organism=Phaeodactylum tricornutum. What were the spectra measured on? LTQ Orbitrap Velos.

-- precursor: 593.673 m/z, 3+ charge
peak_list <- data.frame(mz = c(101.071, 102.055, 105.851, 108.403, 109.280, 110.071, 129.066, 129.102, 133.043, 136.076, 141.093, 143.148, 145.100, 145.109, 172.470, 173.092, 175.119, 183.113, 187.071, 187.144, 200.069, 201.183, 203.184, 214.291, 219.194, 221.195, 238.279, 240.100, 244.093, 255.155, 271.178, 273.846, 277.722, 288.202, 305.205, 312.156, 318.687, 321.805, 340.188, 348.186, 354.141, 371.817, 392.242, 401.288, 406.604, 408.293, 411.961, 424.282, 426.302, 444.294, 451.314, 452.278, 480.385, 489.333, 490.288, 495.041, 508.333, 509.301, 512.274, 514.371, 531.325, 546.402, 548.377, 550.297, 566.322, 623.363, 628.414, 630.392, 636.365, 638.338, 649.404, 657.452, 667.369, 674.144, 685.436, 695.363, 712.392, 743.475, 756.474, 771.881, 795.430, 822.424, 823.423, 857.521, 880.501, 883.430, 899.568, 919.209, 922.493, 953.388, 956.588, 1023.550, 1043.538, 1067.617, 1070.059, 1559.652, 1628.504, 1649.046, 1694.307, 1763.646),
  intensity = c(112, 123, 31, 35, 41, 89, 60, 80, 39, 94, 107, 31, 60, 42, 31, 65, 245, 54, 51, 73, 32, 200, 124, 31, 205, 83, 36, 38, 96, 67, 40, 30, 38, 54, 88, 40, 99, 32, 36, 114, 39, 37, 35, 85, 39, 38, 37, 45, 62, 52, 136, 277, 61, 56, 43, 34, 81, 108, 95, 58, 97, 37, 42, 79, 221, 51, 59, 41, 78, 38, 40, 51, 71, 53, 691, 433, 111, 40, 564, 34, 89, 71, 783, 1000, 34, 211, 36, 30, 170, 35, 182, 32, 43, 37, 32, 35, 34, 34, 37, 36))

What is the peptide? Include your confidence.
[iTRAQ8plex]-FGGEQVTAGNILIR, probability 99%

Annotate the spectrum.
immonium Q = 101.071; immonium E = 102.055; int. AG = 129.066; int. TA-CO = 145.100; int. TA = 173.092; y1 = 175.119; int. GE = 187.071; int. GGE = 244.093; y2-NH3 = 271.178; y2 = 288.202; y3 = 401.288; a1 = 424.282; b1 = 452.278; b2 = 509.301; y4 = 514.371; b3 = 566.322; y5 = 628.414; a4 = 667.369; y6 = 685.436; b4 = 695.363; y7 = 756.474; a5 = 795.430; b5 = 823.423; y8 = 857.521; b6 = 922.493; y9 = 956.588; b7 = 1023.550; y10-NH3 = 1067.617

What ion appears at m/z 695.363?
m/z 695.363 represents b4, namely the first 4 residues (FGGE), charge 1+.